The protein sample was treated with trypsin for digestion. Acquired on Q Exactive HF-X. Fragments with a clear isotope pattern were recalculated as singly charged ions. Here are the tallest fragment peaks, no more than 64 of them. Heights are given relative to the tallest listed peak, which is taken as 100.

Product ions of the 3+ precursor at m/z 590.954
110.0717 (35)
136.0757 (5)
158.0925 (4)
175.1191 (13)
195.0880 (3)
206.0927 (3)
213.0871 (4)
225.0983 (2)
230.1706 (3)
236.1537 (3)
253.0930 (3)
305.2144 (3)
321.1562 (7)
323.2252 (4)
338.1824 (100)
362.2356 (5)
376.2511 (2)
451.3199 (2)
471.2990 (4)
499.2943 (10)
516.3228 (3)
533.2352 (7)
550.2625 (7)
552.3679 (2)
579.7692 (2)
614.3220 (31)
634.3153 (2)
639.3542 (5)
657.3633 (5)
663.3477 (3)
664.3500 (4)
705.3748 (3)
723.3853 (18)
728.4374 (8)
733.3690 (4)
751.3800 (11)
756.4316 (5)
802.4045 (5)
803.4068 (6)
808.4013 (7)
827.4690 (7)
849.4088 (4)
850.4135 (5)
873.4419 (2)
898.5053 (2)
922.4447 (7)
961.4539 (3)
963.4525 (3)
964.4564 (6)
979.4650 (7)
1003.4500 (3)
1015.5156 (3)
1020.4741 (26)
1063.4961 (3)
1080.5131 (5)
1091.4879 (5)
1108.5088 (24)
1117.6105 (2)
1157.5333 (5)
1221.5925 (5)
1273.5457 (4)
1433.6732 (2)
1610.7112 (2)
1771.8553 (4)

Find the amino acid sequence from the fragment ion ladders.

The precursor m/z of 590.954 at charge 3+ translates to a neutral mass of 1769.840 Da.

y ladder, starting at 19.018 for water plus a proton, read from the C-terminus:
y1 175.1191: +156.1013 = R
y2 338.1824: +163.0633 = Y
y4 550.2625: +212.0801 = a gap consistent with D + P
y5 663.3477: +113.0852 = L/I
y ion 849.4088: +186.0611 = a gap consistent with W, or A + D, or E + G
y ion 963.4525: +114.0437 = N
y ion 1020.4741: +57.0216 = G
y ion 1157.5333: +137.0592 = H
Last y -> MH+ (whole peptide): 613.31 = a gap, not read here

b series, read from the N-terminus, starting from a proton (1.007):
b1 362.2356: +361.2283 = G with the terminal +304.21
b2 499.2943: +137.0587 = H
b3 614.3220: +115.0277 = D
b4 751.3800: +137.0580 = H
b5 808.4013: +57.0213 = G
b6 922.4447: +114.0434 = N
b7 979.4650: +57.0203 = G
b8 1108.5088: +129.0438 = E
b9 1221.5925: +113.0837 = L/I
b11 1433.6732: +212.0807 = a gap consistent with D + P
Spacing between the final b ion and MH+ minus water: 319.16 = a gap consistent with R + Y

What the steps support is [TMTpro]-GHDHGNGEL[gap 212.0807]YR; they leave the rest open. L = Leu or Ile.

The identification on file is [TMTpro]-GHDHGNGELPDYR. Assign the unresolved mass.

PD weighs 212.080, for the gap of 212.0807.
Calculated mass 1769.841 Da; observed 1769.840 Da.

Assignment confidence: firm
Interpreted peaks: 110.0717 immonium H; 136.0757 immonium Y; 158.0925 y1-17; 175.1191 y1; 195.0880 int. HG; 213.0871 int. PD; 225.0983 int. HD-28; 253.0930 int. HD; 305.2144 cleaved tag; 321.1562 y2-17; 338.1824 y2; 362.2356 b1; 471.2990 a2; 499.2943 b2; 533.2352 y4-17; 550.2625 y4; 614.3220 b3; 663.3477 y5; 723.3853 a4; 733.3690 b4-18; 751.3800 b4; 808.4013 b5; 849.4088 y7; 922.4447 b6; 961.4539 b7-18; 963.4525 y8; 979.4650 b7; 1003.4500 y9-17; 1020.4741 y9; 1080.5131 a8; 1091.4879 b8-17; 1108.5088 b8; 1157.5333 y10; 1221.5925 b9; 1433.6732 b11